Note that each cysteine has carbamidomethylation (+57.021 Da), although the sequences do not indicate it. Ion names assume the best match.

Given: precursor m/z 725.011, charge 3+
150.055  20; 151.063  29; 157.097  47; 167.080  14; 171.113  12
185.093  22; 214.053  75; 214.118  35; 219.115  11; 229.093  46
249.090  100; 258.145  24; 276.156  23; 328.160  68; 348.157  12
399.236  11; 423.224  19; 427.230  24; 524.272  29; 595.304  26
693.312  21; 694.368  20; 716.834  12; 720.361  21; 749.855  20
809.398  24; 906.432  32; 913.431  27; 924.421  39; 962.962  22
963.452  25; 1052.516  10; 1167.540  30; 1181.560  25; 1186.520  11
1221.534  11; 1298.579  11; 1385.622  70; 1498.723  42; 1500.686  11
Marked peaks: y2 +EK (276.156) | y3 +F (423.224) | y4 +T (524.272) | y5 +A (595.304) | y6 +V (694.368) | y7 +D (809.398) | y8 +D (924.421) | y9 +K (1052.516) | y10 +D (1167.540) | y11 +M (1298.579) | y12 +S (1385.622) | y12^2 (693.312) | y13 +I (1498.723) | y13^2 (749.855) | y16^2 +NNV (913.431) | y17^2 +V (962.962) | b2 +TM[+15.9949] (249.090) | b3 +V (348.157) | y2-18 (258.145) | y8-18 (906.432) | b2-64 (185.093) | int. VA (171.113) | int. VN (214.118) | int. NN (229.093) | int. VNN (328.160) | int. VNNV (427.230)
Best hit: TM[+15.9949]VNNVISMDKDDVATFEK
ID confidence: 0.99
Close rivals: none
PTMs: oxidation on M2
Molecular formula: C91H149N23O34S2
Theoretical neutral mass: 2172.0079 Da
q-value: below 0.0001
Source protein: PTS system mannose-specific EIIAB component (IGS65_009095, A0AAX1K2V9)
Protein positions: 281-299
Species: Streptococcus mutans
Order not fixed by the main ion series: T1-M2, N4-V6, E18-K19

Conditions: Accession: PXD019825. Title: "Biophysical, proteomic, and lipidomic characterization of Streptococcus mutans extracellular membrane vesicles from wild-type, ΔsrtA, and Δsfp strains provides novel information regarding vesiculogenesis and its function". Taxonomy: Streptococcus mutans serotype C. Proteolytic enzyme: trypsin. Measurements were performed with Q Exactive HF as the instrument.